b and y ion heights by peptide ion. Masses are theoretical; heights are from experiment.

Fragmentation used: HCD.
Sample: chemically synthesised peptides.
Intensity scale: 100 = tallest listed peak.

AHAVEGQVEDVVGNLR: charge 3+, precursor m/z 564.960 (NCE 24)
175.12 2 y1
209.10 3 b2
279.67 6 y5^2
280.14 3 b3
288.20 2 y2
329.21 3 y6^2
347.17 12 b7^2
379.21 6 b4
396.70 18 b8^2
402.25 7 y3
451.24 2 y8^2
459.27 94 y4
461.22 10 b9^2
500.77 3 y9^2
508.25 11 b5
518.74 38 b10^2
558.34 100 y5
565.27 6 b6
568.27 13 b11^2
617.81 1 b12^2
657.40 19 y6
693.33 68 b7
772.43 48 y7
792.40 28 b8
901.47 27 y8
921.44 7 b9
1000.54 5 y9
1036.47 34 b10
1135.54 11 b11

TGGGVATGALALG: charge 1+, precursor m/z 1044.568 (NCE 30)
189.12 8 y2
273.12 40 b4
372.19 88 b5
443.22 76 b6
544.27 32 b7
601.29 36 b8
602.35 16 y7
672.33 100 b9
785.42 80 b10
856.45 82 b11
969.54 18 b12

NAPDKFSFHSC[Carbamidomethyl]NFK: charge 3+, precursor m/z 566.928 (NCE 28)
147.11 4 y1
186.09 16 b2
294.18 1 y2
396.68 5 y6^2
513.73 2 y8^2
522.75 1 b9^2
568.25 2 y4
587.26 5 y9^2
651.31 13 y10^2
655.29 11 y5
703.30 2 b12^2
708.82 8 y11^2
757.35 100 y12^2
760.36 1 b7
792.35 6 y6
792.87 5 y13^2
907.43 1 b8
939.41 2 y7
1026.45 4 y8
1173.51 3 y9

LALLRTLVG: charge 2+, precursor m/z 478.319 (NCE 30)
175.11 24 y2
185.13 63 b2
298.21 12 b3
386.26 4 y7^2
391.27 6 b7^2
545.34 18 y5
567.40 6 b5
658.42 47 y6
668.45 23 b6
771.51 100 y7
781.53 48 b7
842.55 44 y8

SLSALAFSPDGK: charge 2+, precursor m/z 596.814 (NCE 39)
147.11 3 y1
201.12 39 b2
204.13 45 y2
288.16 12 b3
319.16 13 y3
359.19 6 b4
416.21 100 y4
472.28 2 b5
503.25 48 y5
650.31 25 y6
721.35 30 y7
834.44 11 y8
905.47 5 y9
992.50 9 y10